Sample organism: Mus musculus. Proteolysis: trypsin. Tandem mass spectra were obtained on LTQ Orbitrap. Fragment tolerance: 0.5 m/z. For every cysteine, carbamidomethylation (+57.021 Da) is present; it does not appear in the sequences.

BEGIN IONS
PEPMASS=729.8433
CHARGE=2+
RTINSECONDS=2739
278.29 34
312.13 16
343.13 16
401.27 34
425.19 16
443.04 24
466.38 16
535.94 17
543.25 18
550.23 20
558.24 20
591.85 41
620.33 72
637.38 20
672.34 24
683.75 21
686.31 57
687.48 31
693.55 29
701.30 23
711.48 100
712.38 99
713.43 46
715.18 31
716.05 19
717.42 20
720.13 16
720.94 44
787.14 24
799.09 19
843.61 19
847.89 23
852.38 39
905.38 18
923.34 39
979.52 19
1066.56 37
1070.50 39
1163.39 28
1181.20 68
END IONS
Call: DCLFASQSGSQPR(+6)
Est. probability: 0.99
Modifications: a heavy SILAC label on R13 | Bond coverage: 7 of 12 | Protein: Alpha-mannosidase 2 (Man2a1, P27046) | Position in protein: 114-126 | Observed mass: 1457.672 Da
Fragment ions:
1181.20: b11
720.94: p-H2O(2+)
1070.50: y10
852.38: y8
923.34: y9
278.29: y2
1163.39: b11-H2O
672.34: y12(2+)
637.38: y6
550.23: y5
905.38: y9-H2O
535.94: y10(2+) or b4